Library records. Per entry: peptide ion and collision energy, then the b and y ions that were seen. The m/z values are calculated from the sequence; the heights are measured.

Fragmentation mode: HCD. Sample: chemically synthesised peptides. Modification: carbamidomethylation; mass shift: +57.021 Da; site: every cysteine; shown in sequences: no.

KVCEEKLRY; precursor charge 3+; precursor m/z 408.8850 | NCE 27
182.081=32 [y1]
228.171=17 [b2]
290.184=77 [y4(2+)]
338.182=117 [y2]
354.706=168 [y5(2+)]
388.201=36 [b3]
419.227=22 [y6(2+)]
451.266=448 [y3]
499.242=646 [y7(2+)]
517.244=93 [b4]
548.776=1000 [y8(2+)]
579.361=137 [y4]
646.286=34 [b5]
708.404=91 [y5]
774.381=16 [b6]
837.446=136 [y6]
997.477=49 [y7]

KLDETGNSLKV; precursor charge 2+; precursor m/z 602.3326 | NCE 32
242.186=244 [b2]
246.181=1000 [y2]
357.213=62 [b3]
359.265=90 [y3]
423.204=89 [b8(2+)]
486.256=99 [b4]
587.304=77 [b5]
617.362=136 [y6]
644.325=103 [b6]
718.409=212 [y7]
758.368=167 [b7]
845.400=546 [b8]
847.452=191 [y8]
958.484=810 [b9]
962.479=890 [y9]
1075.563=440 [y10]
1086.579=94 [b10]

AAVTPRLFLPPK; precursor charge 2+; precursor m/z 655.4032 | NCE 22
147.113=33 [y1]
242.150=56 [b3]
244.166=61 [y2]
341.218=1000 [y3]
343.198=58 [b4]
454.302=48 [y4]
484.308=52 [y8(2+)]
485.298=55 [b9(2+)]
533.824=126 [b10(2+)]
534.832=86 [y9(2+)]
582.350=46 [b11(2+)]
584.366=102 [y10(2+)]
856.504=64 [b8]
967.609=95 [y8]
969.588=990 [b9]
1066.641=36 [b10]
1068.656=40 [y9]

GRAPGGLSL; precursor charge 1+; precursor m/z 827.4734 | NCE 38
132.102=29 [y1]
214.130=1000 [b2]
219.134=285 [y2]
285.167=595 [b3]
332.218=50 [y3]
496.263=63 [b6]
543.314=945 [y6]
609.347=78 [b7]
614.351=266 [y7]
696.379=227 [b8]

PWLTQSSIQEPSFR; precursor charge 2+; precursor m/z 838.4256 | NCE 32
175.119=120 [y1]
284.139=1000 [b2]
322.187=27 [y2]
397.223=252 [b3]
409.219=17 [y3]
498.271=86 [b4]
506.272=429 [y4]
626.330=31 [b5]
635.315=113 [y5]
713.362=21 [b6]
763.373=171 [y6]
876.457=115 [y7]
963.489=204 [y8]
1050.521=399 [y9]
1178.580=246 [y10]
1279.628=566 [y11]
1392.712=409 [y12]
1578.791=54 [y13]

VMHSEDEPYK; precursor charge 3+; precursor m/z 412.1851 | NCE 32
147.113=666 [y1]
204.118=77 [y3(2+)]
310.176=467 [y2]
368.175=80 [b3]
407.229=1000 [y3]
502.720=272 [y8(2+)]
536.271=102 [y4]
699.277=326 [b6]
867.373=491 [y7]

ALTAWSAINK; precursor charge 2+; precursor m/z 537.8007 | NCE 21
147.113=114 [y1]
185.128=737 [b2]
261.156=244 [y2]
286.176=323 [b3]
357.213=197 [b4]
359.698=60 [y6(2+)]
374.240=60 [y3]
445.277=105 [y4]
445.740=541 [y8(2+)]
502.282=101 [y9(2+)]
532.309=461 [y5]
543.293=96 [b5]
630.325=73 [b6]
701.362=84 [b7]
718.388=846 [y6]
789.425=443 [y7]
890.473=1000 [y8]

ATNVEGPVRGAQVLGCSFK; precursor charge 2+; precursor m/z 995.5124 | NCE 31
147.113=350 [y1]
287.135=242 [b3]
294.181=521 [y2]
381.213=413 [y3]
386.203=144 [b4]
515.246=108 [b5]
541.244=306 [y4]
590.807=131 [b12(2+)]
598.265=1000 [y5]
640.341=157 [b13(2+)]
711.349=348 [y6]
738.393=982 [y14(2+)]
802.914=169 [y15(2+)]
810.418=235 [y7]
909.470=227 [y17(2+)]
938.476=128 [y8]
959.994=127 [y18(2+)]
1066.535=185 [y10]
1180.607=255 [b12]
1222.636=121 [y11]
1279.675=427 [b13]
1392.759=564 [b14]
1418.757=141 [y13]
1449.781=267 [b15]
1475.779=353 [y14]
1604.821=224 [y15]
1609.812=186 [b16]
1696.844=169 [b17]

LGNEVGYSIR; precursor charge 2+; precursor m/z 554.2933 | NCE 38
171.113=104 [b2]
175.119=179 [y1]
285.156=141 [b3]
288.203=43 [y2]
375.235=109 [y3]
414.198=65 [b4]
513.267=5 [b5]
538.298=104 [y4]
595.320=1000 [y5]
694.388=536 [y6]
823.431=173 [y7]
937.474=101 [y8]
994.495=333 [y9]